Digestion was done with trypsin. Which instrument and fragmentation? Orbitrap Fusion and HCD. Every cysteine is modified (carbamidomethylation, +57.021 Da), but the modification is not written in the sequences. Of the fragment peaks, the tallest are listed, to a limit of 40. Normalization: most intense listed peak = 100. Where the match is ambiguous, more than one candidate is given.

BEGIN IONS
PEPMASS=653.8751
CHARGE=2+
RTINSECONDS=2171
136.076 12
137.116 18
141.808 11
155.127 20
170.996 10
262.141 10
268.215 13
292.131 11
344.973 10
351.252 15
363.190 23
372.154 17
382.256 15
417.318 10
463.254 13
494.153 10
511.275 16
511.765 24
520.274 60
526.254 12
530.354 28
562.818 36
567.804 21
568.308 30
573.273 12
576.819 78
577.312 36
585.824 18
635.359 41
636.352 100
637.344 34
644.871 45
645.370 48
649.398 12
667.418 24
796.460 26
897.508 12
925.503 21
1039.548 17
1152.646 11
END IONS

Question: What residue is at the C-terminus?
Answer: K, that is, lysine.

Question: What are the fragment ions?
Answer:
y1 +K[Label:13C(6)15N(2)]: 155.127
y2 +L: 268.215
y3 +N: 382.256
b4: 530.354
b5 +H: 667.418
b6 +E: 796.460
b7 +E: 925.503
b7 2+: 463.254
b8 +N: 1039.548
b8 2+: 520.274
b9 +L: 1152.646
b9 2+: 576.819
y1-H2O: 137.116
b5-H2O: 649.398
b8-H2O 2+: 511.275
b8-NH3 2+: 511.765
b9-H2O 2+: 567.804
b9-NH3 2+: 568.308
a7: 897.508
precursor-H2O 2+: 644.871
precursor-NH3 2+: 645.370

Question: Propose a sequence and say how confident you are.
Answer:
#1 R[Label:13C(6)15N(4)]LNK[Label:13C(6)15N(2)]HEENLK[Label:13C(6)15N(2)] - 0.99